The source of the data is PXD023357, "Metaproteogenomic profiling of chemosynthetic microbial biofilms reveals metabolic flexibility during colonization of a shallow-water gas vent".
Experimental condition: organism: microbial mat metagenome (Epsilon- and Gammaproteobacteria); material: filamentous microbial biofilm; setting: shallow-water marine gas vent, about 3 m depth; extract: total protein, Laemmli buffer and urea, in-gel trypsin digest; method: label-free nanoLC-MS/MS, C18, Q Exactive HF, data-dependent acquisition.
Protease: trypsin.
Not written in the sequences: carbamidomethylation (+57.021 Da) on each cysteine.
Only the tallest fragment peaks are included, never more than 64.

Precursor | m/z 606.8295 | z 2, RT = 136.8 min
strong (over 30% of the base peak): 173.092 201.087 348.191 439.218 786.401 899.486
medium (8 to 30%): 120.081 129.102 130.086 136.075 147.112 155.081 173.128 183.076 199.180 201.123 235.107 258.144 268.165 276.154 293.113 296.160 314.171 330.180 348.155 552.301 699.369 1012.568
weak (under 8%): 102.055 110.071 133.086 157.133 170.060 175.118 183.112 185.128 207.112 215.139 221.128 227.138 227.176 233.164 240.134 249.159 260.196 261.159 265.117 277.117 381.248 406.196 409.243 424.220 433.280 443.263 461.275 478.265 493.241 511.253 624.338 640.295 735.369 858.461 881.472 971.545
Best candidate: EAILSFLYEK (0.99)
Chemical formula: C58H89N11O17
Calculated monoisotopic mass: 1211.6438 Da
Error: +0.5 ppm
Matched intensity: 85%
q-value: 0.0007
Order not shown by the fragments: E1-A2
Peaks accounted for: 102.055 -> a1 | 120.081 -> immonium F | 129.102 -> y1-H2O | 130.086 -> y1-NH3 | 136.075 -> immonium Y | 147.112 -> y1 | 157.133 -> int AI-CO | 173.092 -> a2 | 173.128 -> int LS-CO | 183.076 -> b2-H2O | 183.112 -> int LS-H2O | 185.128 -> int AI | 199.180 -> int IL-CO | 201.087 -> b2 | 201.123 -> int LS | 207.112 -> int SF-CO | 227.176 -> int IL | 233.164 -> int FL-CO | 235.107 -> int SF | 258.144 -> y2-H2O | 261.159 -> int FL | 265.117 -> int YE-CO | 276.154 -> y2 | 293.113 -> int YE | 296.160 -> b3-H2O | 314.171 -> b3 | 330.180 -> int LSF-H2O | 348.191 -> int LSF | 406.196 -> int LYE | 409.243 -> b4-H2O | 424.220 -> int FLY | 439.218 -> y3 | 461.275 -> int ILSF | 511.253 -> int SFLY | 552.301 -> y4 | 699.369 -> y5 | 786.401 -> y6 | 881.472 -> y7-H2O | 899.486 -> y7 | 1012.568 -> y8